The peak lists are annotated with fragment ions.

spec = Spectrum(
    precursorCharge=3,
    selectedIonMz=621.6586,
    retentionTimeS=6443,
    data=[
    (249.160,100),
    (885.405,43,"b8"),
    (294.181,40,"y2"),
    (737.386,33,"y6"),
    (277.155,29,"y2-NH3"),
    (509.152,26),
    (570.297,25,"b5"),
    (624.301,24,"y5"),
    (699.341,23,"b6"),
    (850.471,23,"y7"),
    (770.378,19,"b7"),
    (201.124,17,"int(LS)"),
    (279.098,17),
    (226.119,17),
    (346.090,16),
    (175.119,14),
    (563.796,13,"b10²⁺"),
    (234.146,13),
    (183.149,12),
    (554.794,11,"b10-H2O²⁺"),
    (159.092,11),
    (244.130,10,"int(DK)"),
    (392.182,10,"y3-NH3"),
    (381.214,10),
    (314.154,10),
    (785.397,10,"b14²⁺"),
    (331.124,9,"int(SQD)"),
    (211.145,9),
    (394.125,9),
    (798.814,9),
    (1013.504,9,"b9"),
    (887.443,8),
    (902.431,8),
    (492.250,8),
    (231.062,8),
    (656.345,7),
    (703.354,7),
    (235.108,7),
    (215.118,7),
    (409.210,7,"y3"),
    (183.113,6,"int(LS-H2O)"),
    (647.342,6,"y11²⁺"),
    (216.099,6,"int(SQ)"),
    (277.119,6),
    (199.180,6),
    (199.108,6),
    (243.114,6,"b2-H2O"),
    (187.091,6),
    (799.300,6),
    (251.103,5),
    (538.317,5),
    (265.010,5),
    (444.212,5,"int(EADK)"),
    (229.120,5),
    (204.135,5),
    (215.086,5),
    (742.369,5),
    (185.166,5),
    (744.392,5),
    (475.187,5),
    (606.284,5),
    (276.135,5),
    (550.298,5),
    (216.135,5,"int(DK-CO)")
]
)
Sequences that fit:
1. M(+15.99)LVLD(-18.01)EADKLLSQDFK	70%

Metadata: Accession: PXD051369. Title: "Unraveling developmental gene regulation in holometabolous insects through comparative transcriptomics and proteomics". Species: Bombyx mori. The proteins were cleaved with trypsin. Spectra from Orbitrap Exploris 480, fragmentation method HCD.